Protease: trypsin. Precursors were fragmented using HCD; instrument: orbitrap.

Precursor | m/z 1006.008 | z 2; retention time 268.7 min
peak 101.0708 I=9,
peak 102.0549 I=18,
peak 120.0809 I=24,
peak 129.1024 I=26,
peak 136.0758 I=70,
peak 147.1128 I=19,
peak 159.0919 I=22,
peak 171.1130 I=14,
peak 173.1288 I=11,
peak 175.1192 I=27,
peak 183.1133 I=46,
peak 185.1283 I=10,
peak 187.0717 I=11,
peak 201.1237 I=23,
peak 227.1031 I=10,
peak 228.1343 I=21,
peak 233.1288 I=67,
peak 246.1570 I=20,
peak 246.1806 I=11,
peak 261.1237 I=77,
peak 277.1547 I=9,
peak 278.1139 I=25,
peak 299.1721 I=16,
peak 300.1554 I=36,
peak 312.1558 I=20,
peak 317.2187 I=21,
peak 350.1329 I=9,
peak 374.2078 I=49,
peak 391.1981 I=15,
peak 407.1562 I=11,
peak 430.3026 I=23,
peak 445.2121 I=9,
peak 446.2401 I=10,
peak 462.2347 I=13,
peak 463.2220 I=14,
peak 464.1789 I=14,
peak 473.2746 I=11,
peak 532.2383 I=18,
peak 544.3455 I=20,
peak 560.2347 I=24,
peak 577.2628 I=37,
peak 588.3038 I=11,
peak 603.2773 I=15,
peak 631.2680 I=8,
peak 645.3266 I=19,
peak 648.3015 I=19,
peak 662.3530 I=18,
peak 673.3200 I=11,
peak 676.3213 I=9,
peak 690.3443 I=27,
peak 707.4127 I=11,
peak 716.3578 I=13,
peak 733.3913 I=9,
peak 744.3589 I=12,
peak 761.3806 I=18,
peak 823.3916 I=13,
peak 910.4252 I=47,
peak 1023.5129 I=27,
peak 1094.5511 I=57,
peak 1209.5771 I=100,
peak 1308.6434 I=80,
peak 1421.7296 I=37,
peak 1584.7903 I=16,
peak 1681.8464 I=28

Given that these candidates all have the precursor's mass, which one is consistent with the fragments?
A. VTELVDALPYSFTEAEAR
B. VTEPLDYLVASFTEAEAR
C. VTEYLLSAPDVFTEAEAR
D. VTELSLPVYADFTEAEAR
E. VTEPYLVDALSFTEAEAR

The answer is E. The number of matched b and y ions is 8 for A, 9 for B, 7 for C, 7 for D and 14 for E.

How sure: 0.99
Fragment assignments: 175.1192 y1+, 246.1570 y2+, 446.2401 y4+, 676.3213 y6+, 823.3916 y7+, 910.4252 y8+, 1023.5129 y9+, 1094.5511 y10+, 1209.5771 y11+, 1308.6434 y12+, 1421.7296 y13+, 1584.7903 y14+, 1681.8464 y15+, 201.1237 b2+, 183.1133 b2-H2O+, 312.1558 b3-H2O+, 173.1288 a2+, 185.1283 internal AL, 187.0717 internal DA, 227.1031 internal EP, 233.1288 internal PY-CO, 261.1237 internal PY, 277.1547 internal YL, 300.1554 internal DAL, 374.2078 internal PYL, 473.2746 internal PYLV, 588.3038 internal PYLVD, 102.0549 Imm-E, 120.0809 Imm-F, 136.0758 Imm-Y